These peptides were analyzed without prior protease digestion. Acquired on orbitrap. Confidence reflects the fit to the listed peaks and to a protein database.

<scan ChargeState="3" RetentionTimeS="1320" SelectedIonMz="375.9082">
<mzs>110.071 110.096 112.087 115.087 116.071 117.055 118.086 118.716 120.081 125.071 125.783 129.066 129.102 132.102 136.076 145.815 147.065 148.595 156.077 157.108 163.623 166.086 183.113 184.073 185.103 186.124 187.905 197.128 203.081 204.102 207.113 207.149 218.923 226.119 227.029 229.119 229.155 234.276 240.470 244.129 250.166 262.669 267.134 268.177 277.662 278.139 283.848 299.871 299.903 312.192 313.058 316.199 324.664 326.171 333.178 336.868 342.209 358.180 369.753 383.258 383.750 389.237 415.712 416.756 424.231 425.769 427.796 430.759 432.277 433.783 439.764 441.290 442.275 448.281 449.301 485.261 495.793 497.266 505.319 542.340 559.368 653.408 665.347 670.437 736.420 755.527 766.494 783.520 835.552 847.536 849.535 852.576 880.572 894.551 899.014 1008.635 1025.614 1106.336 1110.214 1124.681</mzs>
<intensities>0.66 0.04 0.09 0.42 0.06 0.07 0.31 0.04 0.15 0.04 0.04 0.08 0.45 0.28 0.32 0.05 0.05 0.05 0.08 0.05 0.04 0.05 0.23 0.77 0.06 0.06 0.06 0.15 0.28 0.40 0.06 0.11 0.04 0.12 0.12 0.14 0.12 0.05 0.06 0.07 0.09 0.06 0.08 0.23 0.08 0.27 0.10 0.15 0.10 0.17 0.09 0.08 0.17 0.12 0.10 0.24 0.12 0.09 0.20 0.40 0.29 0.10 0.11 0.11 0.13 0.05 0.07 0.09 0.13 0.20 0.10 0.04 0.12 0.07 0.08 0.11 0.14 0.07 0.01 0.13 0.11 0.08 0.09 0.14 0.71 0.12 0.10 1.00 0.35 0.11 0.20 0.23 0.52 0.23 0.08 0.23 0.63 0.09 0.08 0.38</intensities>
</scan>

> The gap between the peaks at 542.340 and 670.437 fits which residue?
Gap 128.097: lysine (K), residue mass 128.095.

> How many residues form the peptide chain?
A total of 9 residues.

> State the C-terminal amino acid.
V (valine).

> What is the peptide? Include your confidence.
1. KRKEKLPQV (firm, 99%)

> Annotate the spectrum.
783.52 [b6+]; 880.57 [b7+]; 383.26 [b6-H2O++]; 118.09 [y1+]; 383.75 [b6-NH3++]; 852.58 [a7+]; 268.18 [b2-NH3+]; 1008.64 [b8+]; 670.44 [b5+]; 229.12 [y2-NH3+]; 542.34 [b4+]; 432.28 [b7-NH3++]; 755.53 [a6+]; 326.17 [y3-NH3+]; 766.49 [b6-NH3+]; 112.09 [immonium R-NH3]; 653.41 [b5-NH3+]; 262.67 [b4-H2O++]

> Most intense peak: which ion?
For m/z 783.520, the assignment is b6+: the first 6 residues (KRKEKL), charge 1+.

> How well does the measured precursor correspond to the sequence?
m/z calculated: 375.9083. Resulting error: -0.2 ppm.